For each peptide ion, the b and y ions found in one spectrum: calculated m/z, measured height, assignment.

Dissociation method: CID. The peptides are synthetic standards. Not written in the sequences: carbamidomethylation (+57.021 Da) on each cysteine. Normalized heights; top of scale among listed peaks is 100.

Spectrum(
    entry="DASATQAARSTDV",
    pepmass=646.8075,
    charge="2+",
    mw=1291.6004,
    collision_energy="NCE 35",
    msms=[(187.071,1,"b2"),(233.113,8,"y2"),(334.161,3,"y3"),(345.140,2,"b4"),(360.188,2,"y7²⁺"),(421.193,12,"y4"),(436.715,3,"b9²⁺"),(446.188,4,"b5"),(474.741,2,"y9²⁺"),(480.231,4,"b10²⁺"),(510.259,2,"y10²⁺"),(530.755,35,"b11²⁺"),(553.775,6,"y11²⁺"),(574.247,10,"b6"),(577.294,16,"y5"),(588.268,100,"b12²⁺"),(589.294,6,"y12²⁺"),(716.321,9,"b8"),(719.368,8,"y7"),(847.427,6,"y8"),(872.422,27,"b9"),(948.474,5,"y9"),(959.454,7,"b10"),(1019.512,2,"y10"),(1060.502,22,"b11"),(1175.529,2,"b12")]
)

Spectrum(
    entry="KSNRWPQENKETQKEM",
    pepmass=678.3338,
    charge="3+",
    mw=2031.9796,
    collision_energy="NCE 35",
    msms=[(279.101,3,"y2"),(407.196,8,"y3"),(449.238,3,"b7²⁺"),(486.278,5,"b4"),(504.245,10,"y8²⁺"),(513.759,5,"b8²⁺"),(535.254,2,"y4"),(568.766,3,"y9²⁺"),(570.781,8,"b9²⁺"),(632.796,3,"y10²⁺"),(634.828,27,"b10²⁺"),(636.302,18,"y5"),(672.358,2,"b5"),(681.322,3,"y11²⁺"),(699.350,11,"b11²⁺"),(749.873,6,"b12²⁺"),(765.345,8,"y6"),(769.410,3,"b6"),(774.362,3,"y12²⁺"),(813.903,55,"b13²⁺"),(852.412,6,"y13²⁺"),(877.950,100,"b14²⁺"),(893.440,5,"y7"),(897.469,5,"b7"),(909.434,13,"y14²⁺"),(942.472,10,"b15²⁺"),(952.950,74,"y15²⁺"),(1007.483,5,"y8"),(1026.512,8,"b8"),(1136.525,3,"y9"),(1140.554,3,"b9")]
)

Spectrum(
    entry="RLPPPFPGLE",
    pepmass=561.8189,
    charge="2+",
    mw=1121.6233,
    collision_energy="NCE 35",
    msms=[(261.145,3,"y2"),(270.192,14,"b2"),(367.245,3,"b3"),(403.240,1,"b7²⁺"),(415.219,94,"y4"),(431.750,2,"b8²⁺"),(464.298,4,"b4"),(488.292,49,"b9²⁺"),(708.419,100,"b6"),(756.393,4,"y7"),(853.445,17,"y8"),(862.493,2,"b8"),(975.577,3,"b9")]
)